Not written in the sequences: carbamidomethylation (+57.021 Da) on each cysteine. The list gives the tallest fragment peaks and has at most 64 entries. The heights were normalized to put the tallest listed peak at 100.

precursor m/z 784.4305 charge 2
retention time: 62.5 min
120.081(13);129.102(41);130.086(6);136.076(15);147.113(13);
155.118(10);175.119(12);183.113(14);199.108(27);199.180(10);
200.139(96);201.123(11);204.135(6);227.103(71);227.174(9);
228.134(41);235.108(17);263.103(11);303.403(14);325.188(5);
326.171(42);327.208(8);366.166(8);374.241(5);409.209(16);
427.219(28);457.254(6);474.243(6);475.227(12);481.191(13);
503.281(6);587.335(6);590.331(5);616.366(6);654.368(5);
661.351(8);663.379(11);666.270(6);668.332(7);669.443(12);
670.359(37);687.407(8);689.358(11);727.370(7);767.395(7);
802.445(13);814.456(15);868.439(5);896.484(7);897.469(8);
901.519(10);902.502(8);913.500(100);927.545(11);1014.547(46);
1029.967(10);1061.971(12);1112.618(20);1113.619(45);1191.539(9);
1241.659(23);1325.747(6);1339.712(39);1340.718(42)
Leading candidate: NIVEGQINLLNANR
Certainty: 98%
Modifications: none; Calculated monoisotopic mass: 1566.8478 Da; Mass error: -0.9 ppm; Cleavages seen: 9 of 13; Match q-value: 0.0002
Ion assignments: a2 = 200.14, y12 = 1340.72, b2 = 228.13, y11 = 1241.66, y10 = 1112.62, y7 = 814.46, y1 = 175.12, y8 = 927.55, b3 = 327.21, y4 = 474.24, y5 = 587.34, b8 = 868.44
Apparently also in the isolation window: NLPEVTPEALEQVK (2+), giving y1 = 147.11, b3 = 325.19, y3 = 374.24, y4 = 503.28, y5 = 616.37, y6 = 687.41, y8 = 913.50, y9 = 1014.55, y10 = 1113.62, y12 = 1339.71

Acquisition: Digestion enzyme: trypsin. Note that fragmentation was by HCD.